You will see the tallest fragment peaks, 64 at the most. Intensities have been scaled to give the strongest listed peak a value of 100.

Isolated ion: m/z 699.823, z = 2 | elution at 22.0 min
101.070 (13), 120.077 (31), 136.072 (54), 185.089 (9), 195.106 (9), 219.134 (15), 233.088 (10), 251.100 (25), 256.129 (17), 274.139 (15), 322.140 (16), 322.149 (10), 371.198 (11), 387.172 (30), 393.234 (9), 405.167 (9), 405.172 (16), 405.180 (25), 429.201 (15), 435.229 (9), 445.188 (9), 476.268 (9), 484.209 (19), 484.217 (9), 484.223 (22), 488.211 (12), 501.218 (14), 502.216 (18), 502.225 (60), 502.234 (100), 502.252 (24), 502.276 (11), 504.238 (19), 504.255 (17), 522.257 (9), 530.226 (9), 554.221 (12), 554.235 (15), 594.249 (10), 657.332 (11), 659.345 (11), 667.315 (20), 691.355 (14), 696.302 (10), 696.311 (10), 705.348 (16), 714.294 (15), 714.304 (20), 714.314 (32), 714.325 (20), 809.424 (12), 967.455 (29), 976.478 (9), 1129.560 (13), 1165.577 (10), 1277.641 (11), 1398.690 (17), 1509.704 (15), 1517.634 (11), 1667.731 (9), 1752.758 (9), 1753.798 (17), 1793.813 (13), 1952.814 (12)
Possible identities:
  YSITGYPDPPGTM | 0.90
Molecular formula: C63H91N13O21S
Theoretical neutral mass: 1397.6173 Da
Species: Homo sapiens
Residues whose order the peaks leave open: Y1-S2, I3-G5, P7-D8, P10-M13
Annotation: 405.180 [y4] | 502.234 [y5] | 714.314 [y7] | 251.100 [b2] | 522.257 [b5] | 387.172 [y4-H2O] | 484.223 [y5-H2O] | 696.302 [y7-H2O] | 667.315 [b6-H2O] | 256.129 [internal-PGT] | 322.140 [internal-TGY] | 435.229 [internal-ITGY]

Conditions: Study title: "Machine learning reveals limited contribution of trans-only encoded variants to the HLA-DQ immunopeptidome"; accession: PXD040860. The material is from Homo sapiens. Sample conditions: run type: fraction series; strain: IHW09061; material: HLA-homozygous B lymphoblastoid cells; medium: RPMI with 15% fetal bovine serum and sodium pyruvate; extract: HLA-DQ-bound peptides (SPVL3 antibody affinity eluate); fraction: RP-HPLC fraction 22. Measurement was carried out with no protease digestion. Run on TripleTOF 5600.